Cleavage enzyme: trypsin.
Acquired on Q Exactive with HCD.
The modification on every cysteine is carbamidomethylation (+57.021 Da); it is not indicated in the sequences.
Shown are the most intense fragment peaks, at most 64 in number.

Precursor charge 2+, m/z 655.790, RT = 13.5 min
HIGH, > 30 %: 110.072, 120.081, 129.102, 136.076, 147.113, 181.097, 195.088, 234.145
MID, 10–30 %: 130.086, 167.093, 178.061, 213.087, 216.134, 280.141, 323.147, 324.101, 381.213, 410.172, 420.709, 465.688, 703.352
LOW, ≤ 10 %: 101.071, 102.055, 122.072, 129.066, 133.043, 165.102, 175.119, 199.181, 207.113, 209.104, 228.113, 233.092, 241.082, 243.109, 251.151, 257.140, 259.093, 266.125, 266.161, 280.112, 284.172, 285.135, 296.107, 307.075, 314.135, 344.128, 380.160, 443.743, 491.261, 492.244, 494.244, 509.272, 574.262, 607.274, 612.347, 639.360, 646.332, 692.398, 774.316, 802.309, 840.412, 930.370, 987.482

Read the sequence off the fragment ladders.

Precursor m/z 655.790, charge 2+, neutral mass 1309.565 Da.

y series, C-terminal residue first, counted from water plus a proton (19.018):
y1 147.113: +128.095 = K
y2 234.145: +87.032 = S
y3 381.213: +147.068 = F
y4 509.272: +128.059 = Q
y5 646.332: +137.060 = H
y6 703.352: +57.020 = G
y7 840.412: +137.060 = H
y8 987.482: +147.070 = F
Going from the last y ion to the whole peptide (MH+): 323.09 = maybe C(+57.02) + Y; order not shown

b series (read from the N-terminus; start 1.007, a proton):
b2 324.101: +323.094 = maybe C(+57.02) + Y; order not shown
b(n) 802.309: +478.208 = a stretch that the mass alone does not identify
b(n) 930.370: +128.061 = Q
The whole peptide (MH+ - H2O) lies 362.19 above the last b ion, matching a stretch that the mass alone does not identify

Reading, N- to C-terminus: [323.094 Da]FHGHQFSK (unresolved stretches are given as masses).

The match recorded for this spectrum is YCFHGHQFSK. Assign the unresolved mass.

323.094 = YC(+57.02) (calculated 323.094)
Calculated mass 1309.566 Da; observed 1309.565 Da.

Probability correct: 99%
Peak assignments:
ion	m/z
immonium H	110.072
immonium Y	136.076
y1-H2O	129.102
immonium F	120.081
int. HG	195.088
y1	147.113
y2	234.145
b2	324.101
y1-NH3	130.086
y6	703.352
int. HG-CO	167.093
y3	381.213
y2-H2O	216.134
int. GHQ	323.147
y7++	420.709
b7++	465.688
immonium Q	101.071
y7	840.412
y9++	574.262
y5	646.332
int. FH	285.135
int. FH-CO	257.140
b6	802.309
immonium C(cam)	133.043
int. HQ	266.125
y4	509.272
y4-NH3	492.244
a2	296.107
a6	774.316
y8	987.482
y8++	494.244
b7	930.370
y4-H2O	491.261